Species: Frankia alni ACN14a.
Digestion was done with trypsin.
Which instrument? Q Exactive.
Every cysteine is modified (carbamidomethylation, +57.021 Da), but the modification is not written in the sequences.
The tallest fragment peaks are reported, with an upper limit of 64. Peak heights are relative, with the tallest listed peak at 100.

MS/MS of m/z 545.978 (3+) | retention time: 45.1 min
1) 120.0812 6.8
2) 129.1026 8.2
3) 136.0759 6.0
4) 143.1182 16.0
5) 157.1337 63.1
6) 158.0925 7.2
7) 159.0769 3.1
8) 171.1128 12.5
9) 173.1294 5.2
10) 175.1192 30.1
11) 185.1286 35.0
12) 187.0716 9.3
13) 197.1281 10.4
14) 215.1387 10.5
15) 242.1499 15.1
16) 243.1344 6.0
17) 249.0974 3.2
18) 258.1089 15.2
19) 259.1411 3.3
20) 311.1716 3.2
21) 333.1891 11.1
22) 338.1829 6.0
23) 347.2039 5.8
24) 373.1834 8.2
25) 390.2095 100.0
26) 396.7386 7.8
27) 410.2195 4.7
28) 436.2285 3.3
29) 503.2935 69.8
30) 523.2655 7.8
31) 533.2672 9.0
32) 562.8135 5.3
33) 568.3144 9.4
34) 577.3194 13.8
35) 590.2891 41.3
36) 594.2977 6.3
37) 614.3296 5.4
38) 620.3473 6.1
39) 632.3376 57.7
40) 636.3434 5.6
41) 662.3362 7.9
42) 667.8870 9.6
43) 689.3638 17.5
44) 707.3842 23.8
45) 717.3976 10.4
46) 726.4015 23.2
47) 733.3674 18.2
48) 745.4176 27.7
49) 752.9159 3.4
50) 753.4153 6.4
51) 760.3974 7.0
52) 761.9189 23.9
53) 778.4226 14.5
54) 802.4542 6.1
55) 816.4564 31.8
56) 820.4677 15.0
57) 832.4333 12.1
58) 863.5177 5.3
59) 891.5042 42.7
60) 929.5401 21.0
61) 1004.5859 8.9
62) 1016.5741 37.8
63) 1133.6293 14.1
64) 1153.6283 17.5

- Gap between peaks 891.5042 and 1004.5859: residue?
  Gap of 113.0817 observed, consistent with residue mass 113.0841 for leucine or isoleucine (L/I).

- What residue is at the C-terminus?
  Arginine [R].

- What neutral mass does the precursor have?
  Mass (neutral) 1634.912 Da, computed as (m/z − 1.00728) × 3.

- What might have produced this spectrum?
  {"LAGLQHSLALEIGGTR": "99%"}

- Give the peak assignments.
  175.1192: y1; 333.1891: y3; 390.2095: y4; 503.2935: y5; 632.3376: y6; 745.4176: y7; 816.4564: y8; 929.5401: y9; 1016.5741: y10; 1153.6283: y11; 577.3194: y11++; 726.4015: y14++; 761.9189: y15++; 185.1286: b2; 242.1499: b3; 620.3473: b6; 707.3842: b7; 820.4677: b8; 891.5042: b9; 1004.5859: b10; 1133.6293: b11; 158.0925: y1-NH3; 259.1411: y2-NH3; 373.1834: y4-NH3; 614.3296: y6-H2O; 568.3144: y11-H2O++; 717.3976: y14-H2O++; 752.9159: y15-H2O++; 802.4542: b8-H2O; 157.1337: a2; 143.1182: GL-CO internal; 159.0769: GT internal; 171.1128: GL internal; 215.1387: LE-CO internal; 243.1344: LE internal; 338.1829: HSL internal; 436.2285: GLQH internal
Another precursor seems to contribute: QAFKDIVAAVGGETAR, charge 3, m/z 544.96; its peaks: 347.2039: y3; 533.2672: y5; 590.2891: b5; 760.3974: y8